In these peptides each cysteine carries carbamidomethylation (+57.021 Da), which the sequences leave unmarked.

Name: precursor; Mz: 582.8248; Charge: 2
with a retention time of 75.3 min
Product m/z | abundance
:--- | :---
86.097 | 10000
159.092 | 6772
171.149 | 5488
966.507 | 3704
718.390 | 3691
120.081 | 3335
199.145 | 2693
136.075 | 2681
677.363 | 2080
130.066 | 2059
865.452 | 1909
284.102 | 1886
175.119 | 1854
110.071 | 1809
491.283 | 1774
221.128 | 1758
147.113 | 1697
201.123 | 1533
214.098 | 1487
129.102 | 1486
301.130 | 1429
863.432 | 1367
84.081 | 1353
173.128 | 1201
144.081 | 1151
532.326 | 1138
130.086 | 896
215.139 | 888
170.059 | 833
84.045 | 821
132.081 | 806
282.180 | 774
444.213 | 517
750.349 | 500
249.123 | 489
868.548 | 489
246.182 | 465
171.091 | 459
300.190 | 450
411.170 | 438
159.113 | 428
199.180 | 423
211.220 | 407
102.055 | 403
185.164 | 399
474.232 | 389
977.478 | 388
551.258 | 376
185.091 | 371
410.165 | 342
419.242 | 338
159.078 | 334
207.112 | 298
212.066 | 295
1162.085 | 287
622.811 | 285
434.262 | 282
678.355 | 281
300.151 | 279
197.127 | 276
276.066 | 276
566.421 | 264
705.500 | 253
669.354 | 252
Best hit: VVTFGELMIR, 95%
Elemental formula: C53H89N13O14S | Calculated monoisotopic mass: 1163.6373 Da | Error: -1.9 ppm | Cleavages seen: 6 of 9
Fragment matches:
- 175.119: y1 +R
- 419.242: y3 +MI
- 532.326: y4 +L
- 718.390: y6 +GE
- 865.452: y7 +F
- 966.507: y8 +T
- 199.145: b2 +VV
- 300.190: b3 +T
- 282.180: b3-H2O
- 171.149: a2
- 173.128: VT-CO internal
- 201.123: VT internal
- 221.128: TF-CO internal
- 249.123: TF internal
- 84.045: immonium E-H2O
- 86.097: immonium L/I
- 102.055: immonium E
- 120.081: immonium F

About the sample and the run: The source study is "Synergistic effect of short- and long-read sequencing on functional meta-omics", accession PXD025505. Sample details: organism: human gut metagenome; material: feces; clinical group: healthy; extract: protein fraction from sequential DNA/RNA/protein extraction, in-gel tryptic digest. Peptides were generated by digestion with trypsin. The experiment used Q Exactive HF as its mass spectrometer.